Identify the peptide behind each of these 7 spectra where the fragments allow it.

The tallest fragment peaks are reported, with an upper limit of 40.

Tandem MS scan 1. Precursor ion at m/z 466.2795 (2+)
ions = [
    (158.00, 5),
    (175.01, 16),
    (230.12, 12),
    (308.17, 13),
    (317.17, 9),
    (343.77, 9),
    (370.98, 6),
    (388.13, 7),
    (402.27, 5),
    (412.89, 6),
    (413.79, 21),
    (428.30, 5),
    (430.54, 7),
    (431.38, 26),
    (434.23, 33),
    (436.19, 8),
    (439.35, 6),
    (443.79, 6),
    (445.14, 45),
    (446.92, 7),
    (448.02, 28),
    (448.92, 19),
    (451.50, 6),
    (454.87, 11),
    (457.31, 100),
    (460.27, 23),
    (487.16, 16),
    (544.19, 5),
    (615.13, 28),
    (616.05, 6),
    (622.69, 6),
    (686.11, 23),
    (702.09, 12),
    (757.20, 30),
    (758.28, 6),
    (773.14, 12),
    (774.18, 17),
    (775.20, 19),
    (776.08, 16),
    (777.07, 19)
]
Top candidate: [TMT6plex]-SQVVGGR
Estimated confidence: toss-up
Fragment assignments: 158.00 = y1-NH3; 175.01 = y1; 308.17 = y6++; 317.17 = b1; 370.98 = y4-NH3; 388.13 = y4; 428.30 = b2-NH3; 445.14 = b2; 457.31 = prec-H2O++; 487.16 = y5; 544.19 = b3; 615.13 = y6; 616.05 = y6 13C; 757.20 = b6; 758.28 = b6 13C

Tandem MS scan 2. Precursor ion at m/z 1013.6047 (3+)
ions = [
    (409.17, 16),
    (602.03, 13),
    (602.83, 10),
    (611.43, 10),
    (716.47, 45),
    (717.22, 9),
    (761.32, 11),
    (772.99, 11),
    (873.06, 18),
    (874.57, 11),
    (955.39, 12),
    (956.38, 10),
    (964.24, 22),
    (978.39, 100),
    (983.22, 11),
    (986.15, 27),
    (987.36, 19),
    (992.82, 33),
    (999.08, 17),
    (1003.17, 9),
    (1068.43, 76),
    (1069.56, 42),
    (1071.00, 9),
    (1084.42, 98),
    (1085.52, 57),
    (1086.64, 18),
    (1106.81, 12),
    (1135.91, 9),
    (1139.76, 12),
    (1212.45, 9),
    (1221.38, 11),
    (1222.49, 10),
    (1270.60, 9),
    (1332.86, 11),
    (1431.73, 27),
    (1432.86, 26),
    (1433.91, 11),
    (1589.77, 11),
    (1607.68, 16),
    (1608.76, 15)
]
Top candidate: unknown

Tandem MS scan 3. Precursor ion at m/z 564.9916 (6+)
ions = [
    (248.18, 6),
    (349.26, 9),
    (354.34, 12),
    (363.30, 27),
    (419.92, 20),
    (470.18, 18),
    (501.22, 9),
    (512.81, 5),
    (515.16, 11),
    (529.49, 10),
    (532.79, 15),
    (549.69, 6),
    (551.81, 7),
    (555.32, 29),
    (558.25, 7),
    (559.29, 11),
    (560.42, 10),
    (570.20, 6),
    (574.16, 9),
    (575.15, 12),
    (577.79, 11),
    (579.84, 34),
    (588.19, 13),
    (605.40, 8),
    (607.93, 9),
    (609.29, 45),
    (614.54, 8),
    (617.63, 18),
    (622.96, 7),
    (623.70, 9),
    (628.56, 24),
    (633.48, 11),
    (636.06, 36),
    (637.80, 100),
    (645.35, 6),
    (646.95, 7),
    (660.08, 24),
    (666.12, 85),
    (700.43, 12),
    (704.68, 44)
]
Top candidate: no peptide assigned

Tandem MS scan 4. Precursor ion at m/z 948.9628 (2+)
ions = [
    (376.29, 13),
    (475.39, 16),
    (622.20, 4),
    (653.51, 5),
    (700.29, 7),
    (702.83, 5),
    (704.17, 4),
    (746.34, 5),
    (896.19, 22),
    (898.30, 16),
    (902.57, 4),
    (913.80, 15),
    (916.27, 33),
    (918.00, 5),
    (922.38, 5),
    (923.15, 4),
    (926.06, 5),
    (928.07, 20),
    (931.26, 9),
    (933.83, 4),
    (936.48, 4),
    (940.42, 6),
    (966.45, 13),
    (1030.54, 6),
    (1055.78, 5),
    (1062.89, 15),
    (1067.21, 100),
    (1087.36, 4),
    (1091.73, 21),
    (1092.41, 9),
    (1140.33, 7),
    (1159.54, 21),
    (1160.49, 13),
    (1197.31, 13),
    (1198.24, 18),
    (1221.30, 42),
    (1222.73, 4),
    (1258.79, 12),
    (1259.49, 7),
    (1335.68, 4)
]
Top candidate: [TMT6plex]-STGGGLMEEMNAMLAR
Estimated confidence: toss-up
Fragment assignments: 475.39 = b3; 1091.73 = b9; 1222.73 = b10

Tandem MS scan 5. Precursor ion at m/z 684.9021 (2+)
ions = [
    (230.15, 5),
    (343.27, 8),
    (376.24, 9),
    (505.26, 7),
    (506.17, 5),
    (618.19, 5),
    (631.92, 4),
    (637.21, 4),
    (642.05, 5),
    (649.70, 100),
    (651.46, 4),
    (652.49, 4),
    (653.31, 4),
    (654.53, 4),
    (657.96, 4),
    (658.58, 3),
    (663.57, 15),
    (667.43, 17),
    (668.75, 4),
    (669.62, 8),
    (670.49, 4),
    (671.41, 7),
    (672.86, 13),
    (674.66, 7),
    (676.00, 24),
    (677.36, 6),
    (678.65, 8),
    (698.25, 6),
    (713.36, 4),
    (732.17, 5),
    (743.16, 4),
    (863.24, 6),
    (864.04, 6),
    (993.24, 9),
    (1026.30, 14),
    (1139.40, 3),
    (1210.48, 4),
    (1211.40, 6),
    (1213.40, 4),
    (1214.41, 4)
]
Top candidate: [TMT6plex]-IYMNLEK[TMT6plex]
Estimated confidence: very likely
Mods: a TMT 6/10/11-plex tag on the N-terminus and a TMT 6/10/11-plex tag on K7 | Chemical formula: C57[13C]8H107N11[15N]2O16S | Theoretical neutral mass: 1367.7889 Da
Fragment assignments: 343.27 = b1; 376.24 = y1; 618.19 = y3; 637.21 = b3; 676.00 = prec-H2O++; 732.17 = y4; 863.24 = y5; 993.24 = b6; 1026.30 = y6

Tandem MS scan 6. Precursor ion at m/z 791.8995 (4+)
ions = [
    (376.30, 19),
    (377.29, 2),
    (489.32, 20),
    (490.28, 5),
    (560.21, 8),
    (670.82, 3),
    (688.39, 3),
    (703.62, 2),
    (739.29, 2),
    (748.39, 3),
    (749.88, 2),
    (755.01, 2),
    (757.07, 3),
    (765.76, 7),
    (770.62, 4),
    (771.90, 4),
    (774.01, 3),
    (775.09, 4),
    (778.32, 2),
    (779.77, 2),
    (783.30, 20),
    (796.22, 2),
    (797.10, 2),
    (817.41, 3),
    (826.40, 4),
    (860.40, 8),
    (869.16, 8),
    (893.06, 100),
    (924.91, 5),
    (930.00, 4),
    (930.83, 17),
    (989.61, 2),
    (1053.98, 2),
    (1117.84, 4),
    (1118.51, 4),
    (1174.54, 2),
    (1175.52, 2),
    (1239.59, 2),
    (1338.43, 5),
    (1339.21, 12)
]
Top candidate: [TMT6plex]-RVPS[Phospho]PVSSEDDLQEEEQLEQAIK[TMT6plex]
Estimated confidence: toss-up
Other possibilities: [TMT6plex]-RVPSPVSS[Phospho]EDDLQEEEQLEQAIK[TMT6plex] (long shot); [TMT6plex]-RVPSPVS[Phospho]SEDDLQEEEQLEQAIK[TMT6plex] (long shot)
Too few site-determining ions to place the modification firmly.
Taxon: Mus musculus
Fragment assignments (first sequence): 376.30 = y1; 377.29 = y1 13C; 489.32 = y2; 490.28 = y2 13C; 688.39 = y4; 748.39 = b5-H3PO4; 817.41 = y5; 860.40 = b13++; 924.91 = b14++; 930.83 = y6; 1174.54 = b18++

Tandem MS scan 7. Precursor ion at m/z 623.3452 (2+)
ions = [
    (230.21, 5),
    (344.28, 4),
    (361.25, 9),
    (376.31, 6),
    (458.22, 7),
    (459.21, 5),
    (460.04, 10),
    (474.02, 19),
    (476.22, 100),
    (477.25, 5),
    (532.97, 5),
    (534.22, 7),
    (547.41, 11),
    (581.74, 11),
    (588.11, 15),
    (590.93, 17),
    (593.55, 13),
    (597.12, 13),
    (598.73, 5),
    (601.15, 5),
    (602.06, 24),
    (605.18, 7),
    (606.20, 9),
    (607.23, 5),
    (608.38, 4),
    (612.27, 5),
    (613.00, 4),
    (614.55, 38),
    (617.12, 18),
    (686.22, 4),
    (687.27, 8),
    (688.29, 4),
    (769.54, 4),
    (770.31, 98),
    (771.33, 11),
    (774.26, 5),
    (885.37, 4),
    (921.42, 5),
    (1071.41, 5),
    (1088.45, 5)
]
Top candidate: unassigned

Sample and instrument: The biological source of the sample is Mus musculus. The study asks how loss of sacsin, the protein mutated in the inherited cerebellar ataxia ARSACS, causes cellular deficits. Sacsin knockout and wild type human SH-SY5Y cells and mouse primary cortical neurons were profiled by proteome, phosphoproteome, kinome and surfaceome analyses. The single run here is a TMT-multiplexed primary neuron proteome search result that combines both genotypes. The proteins underwent trypsin digestion. Fragmented using CID. MS2 resolution: low (0.5 m/z tolerance).